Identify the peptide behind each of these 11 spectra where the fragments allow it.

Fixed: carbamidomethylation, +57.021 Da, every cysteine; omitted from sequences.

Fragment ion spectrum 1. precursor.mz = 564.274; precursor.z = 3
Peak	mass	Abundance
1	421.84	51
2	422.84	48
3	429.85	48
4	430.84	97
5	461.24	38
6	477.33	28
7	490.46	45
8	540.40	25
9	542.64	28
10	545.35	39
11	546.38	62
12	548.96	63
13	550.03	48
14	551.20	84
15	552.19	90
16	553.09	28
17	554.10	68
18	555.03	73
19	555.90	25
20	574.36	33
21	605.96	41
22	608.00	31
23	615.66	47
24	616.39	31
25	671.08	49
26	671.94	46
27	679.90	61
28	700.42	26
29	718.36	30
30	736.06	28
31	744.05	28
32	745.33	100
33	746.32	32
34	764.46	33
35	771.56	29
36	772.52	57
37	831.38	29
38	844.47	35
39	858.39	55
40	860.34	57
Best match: FGQQLGSLPQGYDH[+15.9949]K [55%] or FGQQLGSLP[+15.9949]QGYDHK [10%] or none of these [35%]
Same sequence; the site is what is uncertain.
Observed mass: 1689.800 Da
Assigned peaks, taking the likeliest candidate: 860.34 (y7) | 430.84 (y7++) | 615.66 (y11++) | 679.90 (y12++) | 744.05 (y13++) | 772.52 (y14++) | 461.24 (b4) | 574.36 (b5) | 718.36 (b7) | 831.38 (b8) | 700.42 (b7-H2O)

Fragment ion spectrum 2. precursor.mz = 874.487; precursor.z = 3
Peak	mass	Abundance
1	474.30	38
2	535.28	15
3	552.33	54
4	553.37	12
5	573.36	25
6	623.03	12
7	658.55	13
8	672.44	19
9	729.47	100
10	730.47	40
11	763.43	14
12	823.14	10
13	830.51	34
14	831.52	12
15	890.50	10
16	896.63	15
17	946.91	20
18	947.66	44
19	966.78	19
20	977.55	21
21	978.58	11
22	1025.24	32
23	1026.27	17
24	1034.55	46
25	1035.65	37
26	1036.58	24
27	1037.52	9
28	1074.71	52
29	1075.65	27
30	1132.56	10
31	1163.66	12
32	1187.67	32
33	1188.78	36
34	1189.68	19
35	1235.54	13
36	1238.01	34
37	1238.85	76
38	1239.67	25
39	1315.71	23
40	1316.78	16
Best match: LGANPVPLQLAIGAE[+14.0157]EGFTGVVDLVK [75%] or LGANPVPLQLAIGAEE[+14.0157]GFTGVVDLVK [15%]
Same sequence; the site is what is uncertain.
Observed mass: 2620.439 Da
Assigned peaks, taking the likeliest candidate: 474.30 (y4) | 573.36 (y5) | 672.44 (y6) | 729.47 (y7) | 830.51 (y8) | 977.55 (y9) | 1034.55 (y10) | 1163.66 (y11) | 552.33 (b6) | 890.50 (b9) | 1187.67 (b12) | 623.03 (b13++) | 1315.71 (b14) | 658.55 (b14++) | 823.14 (b17++) | 896.63 (b18++) | 946.91 (b19++) | 1025.24 (b21++) | 1132.56 (b23++) | 1188.78 (b24++) | 1238.01 (b25++) | 535.28 (b6-NH3) | 966.78 (b20-H2O++) | 1074.71 (b22++ or b11) | 553.37 (b6 M+1) | 730.47 (y7 M+1) | 831.52 (y8 M+1) | 978.58 (y9 M+1) | 1316.78 (b14 M+1)

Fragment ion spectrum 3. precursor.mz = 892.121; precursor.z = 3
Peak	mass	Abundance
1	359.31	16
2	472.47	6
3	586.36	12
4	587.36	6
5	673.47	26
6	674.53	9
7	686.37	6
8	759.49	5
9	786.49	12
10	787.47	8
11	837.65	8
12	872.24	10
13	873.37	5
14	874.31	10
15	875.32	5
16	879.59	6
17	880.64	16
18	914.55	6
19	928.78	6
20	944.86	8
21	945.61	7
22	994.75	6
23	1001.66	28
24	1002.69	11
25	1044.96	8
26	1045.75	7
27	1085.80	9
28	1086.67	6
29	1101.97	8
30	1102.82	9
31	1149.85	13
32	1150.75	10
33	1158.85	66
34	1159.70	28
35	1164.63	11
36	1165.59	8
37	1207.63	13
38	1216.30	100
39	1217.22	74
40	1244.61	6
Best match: STLKPEGQQALDQ[+0.9840]LYSQLSNLDPK [35%] or STLKPEGQQ[+0.9840]ALDQLYSQLSNLDPK [25%] or STLKPEGQ[+0.9840]QALDQLYSQLSNLDPK [20%] or none of these [20%]
Same sequence; the site is what is uncertain.
Observed mass: 2673.341 Da
Assigned peaks, taking the likeliest candidate: 359.31 (y3) | 472.47 (y4) | 586.36 (y5) | 673.47 (y6) | 786.49 (y7) | 914.55 (y8) | 1164.63 (y10) | 837.65 (b15++) | 944.86 (b17++) | 1044.96 (b19++) | 1158.85 (b21++) | 1216.30 (b22++) | 872.24 (b16-H2O++) | 1149.85 (b21-H2O++) | 1001.66 (y9 or b18++) | 674.53 (y6 M+1) | 787.47 (y7 M+1) | 1165.59 (y10 M+1)

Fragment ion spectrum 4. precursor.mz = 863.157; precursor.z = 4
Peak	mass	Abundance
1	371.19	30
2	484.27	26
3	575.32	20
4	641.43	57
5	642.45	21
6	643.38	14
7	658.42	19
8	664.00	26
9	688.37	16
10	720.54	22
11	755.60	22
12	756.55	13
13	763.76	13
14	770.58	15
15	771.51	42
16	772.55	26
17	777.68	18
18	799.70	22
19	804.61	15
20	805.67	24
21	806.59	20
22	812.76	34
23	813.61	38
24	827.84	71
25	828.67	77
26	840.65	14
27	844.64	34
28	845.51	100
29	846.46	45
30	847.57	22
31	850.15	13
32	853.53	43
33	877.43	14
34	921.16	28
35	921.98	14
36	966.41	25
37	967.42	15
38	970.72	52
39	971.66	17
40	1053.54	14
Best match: DQVDYMDVSTQ[+0.9840]QVVSVGASLIPFLEHDDANR [20%] or DQ[+0.9840]VDYMDVSTQQVVSVGASLIPFLEHDDANR [20%] or DQVDYMDVSTQQ[+0.9840]VVSVGASLIPFLEHDDANR [15%] or DQVDYMDVSTQQVVSVGASLIPFLEHDDANR at M+1 [15%] or none of these [30%]
Observed mass: 3448.599 Da
Assigned peaks, taking the likeliest candidate: 664.00 (y11++) | 720.54 (y12++) | 827.84 (y15++) | 877.43 (y16++) | 921.16 (y17++) | 970.72 (y18++) | 966.41 (b8) | 799.70 (y14++ or y22+++) | 1053.54 (b9 or b20-H2O++) | 967.42 (b8 M+1)

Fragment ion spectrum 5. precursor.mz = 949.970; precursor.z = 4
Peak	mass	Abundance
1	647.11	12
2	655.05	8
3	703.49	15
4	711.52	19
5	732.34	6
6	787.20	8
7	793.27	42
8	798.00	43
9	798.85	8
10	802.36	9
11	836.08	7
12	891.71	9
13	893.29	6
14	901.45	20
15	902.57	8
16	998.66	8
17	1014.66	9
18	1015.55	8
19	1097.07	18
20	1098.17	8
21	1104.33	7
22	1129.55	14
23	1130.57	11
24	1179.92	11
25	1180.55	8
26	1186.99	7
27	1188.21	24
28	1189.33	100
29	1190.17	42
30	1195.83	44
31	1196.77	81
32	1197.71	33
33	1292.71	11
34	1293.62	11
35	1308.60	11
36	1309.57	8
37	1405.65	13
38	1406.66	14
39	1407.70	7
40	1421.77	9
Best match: unassigned
Observed mass: 3795.851 Da

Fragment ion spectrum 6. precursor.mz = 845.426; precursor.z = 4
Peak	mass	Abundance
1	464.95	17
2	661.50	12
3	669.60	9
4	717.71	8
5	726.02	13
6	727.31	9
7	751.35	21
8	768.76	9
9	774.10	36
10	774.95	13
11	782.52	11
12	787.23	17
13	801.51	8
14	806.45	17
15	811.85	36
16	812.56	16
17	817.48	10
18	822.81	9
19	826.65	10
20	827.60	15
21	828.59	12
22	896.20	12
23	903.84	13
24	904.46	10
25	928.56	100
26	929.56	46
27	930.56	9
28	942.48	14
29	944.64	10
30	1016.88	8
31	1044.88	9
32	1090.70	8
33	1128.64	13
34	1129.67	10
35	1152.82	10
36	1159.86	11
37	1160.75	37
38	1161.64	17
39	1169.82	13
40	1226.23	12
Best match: HH[+15.9949]QTYVNNANAALENLPEFASLPVEELITK [15%] or H[+15.9949]HQTYVNNANAALENLPEFASLPVEELITK [15%] or HHQTYVNNANAALENLP[+15.9949]EFASLPVEELITK [5%] or none of these [65%]
Same sequence; the site is what is uncertain.
Observed mass: 3377.675 Da
Assigned peaks, taking the likeliest candidate: 928.56 (y8) | 464.95 (y8++) | 1128.64 (y10) | 787.23 (y14++) | 782.52 (b6) | 669.60 (b12++) | 726.02 (b13++) | 903.84 (b16++) | 1016.88 (b18++) | 1090.70 (b19++) | 751.35 (b20+++) | 1169.82 (b21++) | 1226.23 (b22++) | 1160.75 (b21-H2O++) | 929.56 (y8 M+1) | 1129.67 (y10 M+1)

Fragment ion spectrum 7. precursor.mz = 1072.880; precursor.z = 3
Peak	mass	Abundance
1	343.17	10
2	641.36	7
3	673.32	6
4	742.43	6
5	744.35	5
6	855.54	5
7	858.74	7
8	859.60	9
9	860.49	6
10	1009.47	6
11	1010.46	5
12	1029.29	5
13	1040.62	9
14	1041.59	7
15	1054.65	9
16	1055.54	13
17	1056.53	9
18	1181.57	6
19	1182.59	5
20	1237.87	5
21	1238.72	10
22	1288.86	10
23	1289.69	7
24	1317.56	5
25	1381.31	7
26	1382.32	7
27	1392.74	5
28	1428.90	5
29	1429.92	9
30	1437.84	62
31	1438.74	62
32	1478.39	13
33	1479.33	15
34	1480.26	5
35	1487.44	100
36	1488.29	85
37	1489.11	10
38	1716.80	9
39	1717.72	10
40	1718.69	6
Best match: HIGPDAAQQQEM[+15.9949]LNAVGAESLNALTGQIVPK [25%] or HIGLDAAQQQEMLNAVGAESLNALTGQIVPK [5%] or none of these [70%]
Observed mass: 3215.618 Da
Assigned peaks, taking the likeliest candidate: 343.17 (y3) | 641.36 (y6) | 742.43 (y7) | 855.54 (y8) | 1040.62 (y10) | 1181.57 (b23++) | 1288.86 (b25++) | 1317.56 (b26++) | 1381.31 (b27++) | 1437.84 (b28++) | 1487.44 (b29++) | 1428.90 (b28-H2O++) | 1478.39 (b29-H2O++) | 1041.59 (y10 M+1)

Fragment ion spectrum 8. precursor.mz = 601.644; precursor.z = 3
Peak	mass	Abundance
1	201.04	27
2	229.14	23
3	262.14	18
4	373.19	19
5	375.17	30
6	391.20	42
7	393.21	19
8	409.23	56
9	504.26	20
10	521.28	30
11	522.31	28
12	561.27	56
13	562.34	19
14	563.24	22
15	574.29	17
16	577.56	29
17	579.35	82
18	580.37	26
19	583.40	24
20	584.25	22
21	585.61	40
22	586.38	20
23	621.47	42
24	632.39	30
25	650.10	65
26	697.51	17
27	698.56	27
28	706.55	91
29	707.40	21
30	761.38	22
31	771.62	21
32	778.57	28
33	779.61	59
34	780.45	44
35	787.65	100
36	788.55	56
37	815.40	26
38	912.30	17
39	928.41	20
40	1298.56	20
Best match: not identified
Observed mass: 1801.910 Da

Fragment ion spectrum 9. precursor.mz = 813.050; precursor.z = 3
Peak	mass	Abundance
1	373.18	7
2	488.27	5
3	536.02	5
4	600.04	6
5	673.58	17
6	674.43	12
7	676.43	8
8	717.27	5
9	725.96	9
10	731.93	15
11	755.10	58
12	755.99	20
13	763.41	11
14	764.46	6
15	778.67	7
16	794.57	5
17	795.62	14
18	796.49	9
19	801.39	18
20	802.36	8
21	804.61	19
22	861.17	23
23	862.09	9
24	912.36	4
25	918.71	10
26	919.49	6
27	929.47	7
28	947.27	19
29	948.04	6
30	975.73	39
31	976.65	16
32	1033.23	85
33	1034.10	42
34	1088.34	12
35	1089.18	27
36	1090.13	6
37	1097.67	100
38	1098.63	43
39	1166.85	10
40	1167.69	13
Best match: NEQ[+0.9840]DGGDLVYFQGHISPGIYAR [75%] or N[+0.9840]EQDGGDLVYFQGHISPGIYAR [20%]
Same sequence; the site is what is uncertain.
Observed mass: 2436.128 Da
Assigned peaks, taking the likeliest candidate: 676.43 (y6) | 763.41 (y7) | 536.02 (y10++) | 600.04 (y11++) | 673.58 (y12++) | 755.10 (y13++) | 804.61 (y14++) | 861.17 (y15++) | 918.71 (y16++) | 947.27 (y17++) | 975.73 (y18++) | 1033.23 (y19++) | 1097.67 (y20++) | 373.18 (b3) | 488.27 (b4) | 717.27 (b7) | 929.47 (b9) | 795.62 (y14-H2O++) | 912.36 (b9-NH3) | 764.46 (y7 M+1)

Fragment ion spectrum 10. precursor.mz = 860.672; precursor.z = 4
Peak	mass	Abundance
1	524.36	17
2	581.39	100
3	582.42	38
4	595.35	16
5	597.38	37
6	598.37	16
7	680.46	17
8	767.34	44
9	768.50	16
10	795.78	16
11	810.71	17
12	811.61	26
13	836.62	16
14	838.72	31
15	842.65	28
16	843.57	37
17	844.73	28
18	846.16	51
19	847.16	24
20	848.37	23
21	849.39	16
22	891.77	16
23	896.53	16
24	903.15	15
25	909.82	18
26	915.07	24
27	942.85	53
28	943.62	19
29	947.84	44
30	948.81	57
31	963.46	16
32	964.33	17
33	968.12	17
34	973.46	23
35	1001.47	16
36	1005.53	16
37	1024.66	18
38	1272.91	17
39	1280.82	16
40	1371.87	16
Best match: LEYQW[+15.9949]TNNIGDANTIGTRPDNGLLSVGVSYR [30%] or none of these [70%]
Observed mass: 3438.659 Da
Assigned peaks: 524.36 (y4) | 581.39 (y5) | 680.46 (y6) | 767.34 (y7) | 846.16 (y16++) | 1280.82 (b23++) | 1371.87 (b25-H2O++) | 582.42 (y5 M+1) | 768.50 (y7 M+1)

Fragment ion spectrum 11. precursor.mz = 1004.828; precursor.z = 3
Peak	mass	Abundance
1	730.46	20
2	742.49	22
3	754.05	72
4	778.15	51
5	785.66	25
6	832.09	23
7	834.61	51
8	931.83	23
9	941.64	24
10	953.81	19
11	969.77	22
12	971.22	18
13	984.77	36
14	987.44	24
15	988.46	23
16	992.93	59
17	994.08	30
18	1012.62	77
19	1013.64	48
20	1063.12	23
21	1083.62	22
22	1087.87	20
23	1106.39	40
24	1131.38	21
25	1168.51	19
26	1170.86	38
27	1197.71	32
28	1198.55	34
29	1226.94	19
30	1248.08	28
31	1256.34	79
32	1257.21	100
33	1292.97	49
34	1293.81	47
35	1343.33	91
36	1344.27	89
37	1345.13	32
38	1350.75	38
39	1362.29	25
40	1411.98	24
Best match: [+42.0106]-VWTDEESNQTIIAGM[+15.9949]GELHLDIIVDR [30%] or none of these [70%]
Observed mass: 3011.462 Da
Assigned peaks: 730.46 (y6) | 742.49 (y13++) | 778.15 (y14++) | 834.61 (y15++) | 941.64 (y17++) | 1106.39 (y20++) | 1170.86 (y21++) | 1292.97 (y23++) | 1343.33 (y24++) | 1131.38 (b9) | 1256.34 (b22++) | 1362.29 (b24++)

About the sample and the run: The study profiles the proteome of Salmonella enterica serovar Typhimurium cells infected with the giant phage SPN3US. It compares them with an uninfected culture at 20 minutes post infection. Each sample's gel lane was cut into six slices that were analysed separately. The digest was prepared with trypsin. MS used: LTQ Orbitrap Velos. Low-resolution MS/MS; allow 0.5 m/z on fragment masses.